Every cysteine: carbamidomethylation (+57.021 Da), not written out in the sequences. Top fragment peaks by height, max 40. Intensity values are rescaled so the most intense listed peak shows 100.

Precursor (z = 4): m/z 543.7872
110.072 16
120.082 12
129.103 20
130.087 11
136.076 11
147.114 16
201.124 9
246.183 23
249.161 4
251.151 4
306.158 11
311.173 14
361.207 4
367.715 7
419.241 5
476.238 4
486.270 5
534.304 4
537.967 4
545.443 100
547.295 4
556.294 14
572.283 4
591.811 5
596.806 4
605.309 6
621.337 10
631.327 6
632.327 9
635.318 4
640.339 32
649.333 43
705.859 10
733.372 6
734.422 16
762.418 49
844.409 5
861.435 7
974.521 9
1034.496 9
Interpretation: DLRTYIMPAHLQTGVDDVK, firm
PTMs: none
Chemical formula: C95H154N26O30S
Calculated monoisotopic mass: 2171.1045 Da
Bonds covered: 14 of 18
From protein: Phenylethanolamine N-methyltransferase (PNMT, P11086)
Position in protein: 252-270
Observed mass: 2171.120 Da
Residues the ladder does not order: D1-T4, G14-V15
What each peak is: y1 +K at 147.114 | y2 +V at 246.183 | y3 +D at 361.207 | y4 +D at 476.238 | y6 +GV at 632.327 | y7 +T at 733.372 | y8 +Q at 861.435 | y9 +L at 974.521 | y10^2 +H at 556.294 | y11^2 +A at 591.811 | y12^2 +P at 640.339 | y13^2 +M at 705.859 | b4 at 486.270 | b5 +Y at 649.333 | b6 +I at 762.418 | y1-H2O at 129.103 | y1-NH3 at 130.087 | y8-NH3 at 844.409 | b5-H2O at 631.327 | a2 at 201.124 | a5 at 621.337 | a6 at 734.422 | int. HL at 251.151 | int. PAH at 306.158 | int. PAHL at 419.241 | int. LRTY at 534.304 | immonium H at 110.072 | immonium Y at 136.076

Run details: In terms of species, the sample is from Homo sapiens. Proteins were digested with trypsin. Spectra were acquired by HCD fragmentation.